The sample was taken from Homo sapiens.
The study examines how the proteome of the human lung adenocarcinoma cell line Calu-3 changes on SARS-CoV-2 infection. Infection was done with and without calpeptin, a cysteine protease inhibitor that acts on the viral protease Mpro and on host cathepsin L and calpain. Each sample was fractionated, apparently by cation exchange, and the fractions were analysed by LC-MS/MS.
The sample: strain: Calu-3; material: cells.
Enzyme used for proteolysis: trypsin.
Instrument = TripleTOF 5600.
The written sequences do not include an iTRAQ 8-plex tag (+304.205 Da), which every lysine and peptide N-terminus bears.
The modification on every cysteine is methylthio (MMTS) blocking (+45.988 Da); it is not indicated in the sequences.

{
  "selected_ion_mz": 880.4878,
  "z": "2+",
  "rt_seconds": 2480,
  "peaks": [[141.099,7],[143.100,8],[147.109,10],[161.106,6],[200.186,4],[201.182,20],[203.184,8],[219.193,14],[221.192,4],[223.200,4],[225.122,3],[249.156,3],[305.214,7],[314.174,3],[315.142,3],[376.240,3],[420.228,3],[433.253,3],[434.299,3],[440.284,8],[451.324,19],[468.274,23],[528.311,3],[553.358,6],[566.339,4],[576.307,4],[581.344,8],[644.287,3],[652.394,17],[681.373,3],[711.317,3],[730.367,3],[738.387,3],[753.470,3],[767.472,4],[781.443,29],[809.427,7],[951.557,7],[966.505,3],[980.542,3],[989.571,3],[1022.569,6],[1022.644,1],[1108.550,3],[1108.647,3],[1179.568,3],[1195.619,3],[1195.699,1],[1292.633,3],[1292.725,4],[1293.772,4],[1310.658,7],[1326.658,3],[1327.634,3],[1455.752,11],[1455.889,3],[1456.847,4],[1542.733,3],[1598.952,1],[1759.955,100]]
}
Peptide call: YLAEVAAGDDK (firm, 99%)
Modifications: only the fixed ones | Monoisotopic mass: 1758.9613 Da | Precursor error: -0.2 ppm | Species: Homo sapiens | Observed mass: 1758.961 Da | Stretches of unproven order: L2-A3, V5-A6
Fragment assignments: 451.324 = y1+, 566.339 = y2+, 681.373 = y3+, 738.387 = y4+, 809.427 = y5+, 1292.725 = y10+, 468.274 = b1+, 652.394 = b3+, 781.443 = b4+, 951.557 = b6+, 1022.569 = b7+, 434.299 = y1-NH3+, 440.284 = a1+, 553.358 = a2+, 1759.955 = p+, 305.214 = whole tag